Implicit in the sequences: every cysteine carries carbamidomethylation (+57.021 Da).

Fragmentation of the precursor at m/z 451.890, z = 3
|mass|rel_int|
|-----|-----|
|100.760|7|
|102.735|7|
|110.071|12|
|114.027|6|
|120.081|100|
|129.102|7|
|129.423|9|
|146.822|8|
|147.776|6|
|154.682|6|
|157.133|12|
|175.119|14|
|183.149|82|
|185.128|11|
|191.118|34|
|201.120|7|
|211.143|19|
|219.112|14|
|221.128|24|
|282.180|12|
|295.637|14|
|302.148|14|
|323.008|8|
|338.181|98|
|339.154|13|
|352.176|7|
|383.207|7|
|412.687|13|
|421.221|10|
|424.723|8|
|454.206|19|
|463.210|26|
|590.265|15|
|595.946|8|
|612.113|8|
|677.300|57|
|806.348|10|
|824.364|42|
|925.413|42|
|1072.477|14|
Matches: {"PLAFTFSHDYR": "high, 99%"}
PTMs: none; Chemical formula: C64H88N16O17; Monoisotopic mass: 1352.6513 Da; Matched intensity: 81%; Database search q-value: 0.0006; Neutral mass: 1352.648 Da; Specificity: one end was not made by the enzyme; Order taken from the database: P1-L2, H8-D9
Identified fragments:
m/z 110.071: immonium H
m/z 120.081: immonium F
m/z 157.133: int LA-CO
m/z 175.119: y1
m/z 183.149: a2
m/z 185.128: int LA
m/z 191.118: int AF-CO
m/z 211.143: b2
m/z 219.112: int AF
m/z 282.180: b3
m/z 295.637: y4 2+
m/z 338.181: y2
m/z 339.154: y5 2+
m/z 412.687: y6 2+
m/z 454.206: y7-H2O 2+
m/z 463.210: y7 2+
m/z 590.265: y4
m/z 677.300: y5
m/z 806.348: y6-H2O
m/z 824.364: y6
m/z 925.413: y7
m/z 1072.477: y8

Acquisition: Digestion of the proteins employed trypsin. Measured on Q Exactive HF-X.